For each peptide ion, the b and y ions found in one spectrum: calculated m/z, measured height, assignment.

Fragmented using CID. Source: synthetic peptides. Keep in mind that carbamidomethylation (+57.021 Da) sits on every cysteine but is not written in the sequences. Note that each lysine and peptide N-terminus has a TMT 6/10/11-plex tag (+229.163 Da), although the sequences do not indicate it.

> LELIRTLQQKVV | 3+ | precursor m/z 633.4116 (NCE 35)
	343.254  7 <b1>
	427.787  9 <b5++>
	472.297  17 <b2>
	478.311  4 <b6++>
	534.853  4 <b7++>
	574.413  13 <y3>
	585.381  52 <b3>
	598.882  6 <b8++>
	600.885  100 <y8++>
	657.427  7 <y9++>
	662.911  6 <b9++>
	698.465  13 <b4>
	702.471  11 <y4>
	713.969  22 <y10++>
	778.490  39 <y11++>
	830.530  9 <y5>
	841.540  2 <b10++>
	854.566  4 <b5>
	943.614  6 <y6>
	1044.661  6 <y7>
	1196.756  2 <b8>

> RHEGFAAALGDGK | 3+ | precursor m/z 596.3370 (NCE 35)
	262.169  2 <b2++>
	326.690  3 <b3++>
	359.718  1 <y5++>
	376.276  4 <y1>
	386.271  2 <b1>
	428.735  4 <b5++>
	433.297  35 <y2>
	464.254  11 <b6++>
	466.274  1 <y8++>
	499.772  34 <b7++>
	523.330  1 <b2>
	535.291  100 <b8++>
	548.324  13 <y3>
	568.319  2 <y10++>
	605.346  32 <y4>
	620.343  16 <b10++>
	652.373  1 <b3>
	677.857  25 <b11++>
	701.370  2 <y12++>
	706.368  2 <b12++>
	718.430  13 <y5>
	789.467  7 <y6>
	860.504  2 <y7>
	927.500  1 <b6>
	998.537  2 <b7>
	1069.574  4 <b8>
	1135.631  2 <y10>

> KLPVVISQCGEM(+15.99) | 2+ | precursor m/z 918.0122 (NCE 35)
	512.148  15 <y4>
	554.897  15 <b6++>
	587.428  19 <b1>
	598.413  6 <b7++>
	640.207  4 <y5>
	662.442  13 <b8++>
	700.512  28 <b2>
	727.239  15 <y6>
	742.457  26 <b9++>
	770.968  13 <b10++>
	835.489  100 <b11++>
	840.323  9 <y7>
	896.633  38 <b4>
	939.391  2 <y8>
	995.702  36 <b5>
	1108.786  62 <b6>
	1135.512  13 <y10>
	1195.818  17 <b7>
	1248.596  4 <y11>
	1323.876  19 <b8>
	1483.907  4 <b9>

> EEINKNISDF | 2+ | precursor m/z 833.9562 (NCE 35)
	359.213  6 <b1>
	488.255  12 <b2>
	536.824  6 <b5++>
	593.845  22 <b6++>
	601.339  6 <b3>
	650.387  17 <b7++>
	693.903  11 <b8++>
	715.382  7 <b4>
	751.417  100 <b9++>
	952.530  4 <y6>
	1066.573  7 <y7>
	1072.640  2 <b5>
	1179.657  6 <y8>
	1308.700  4 <y9>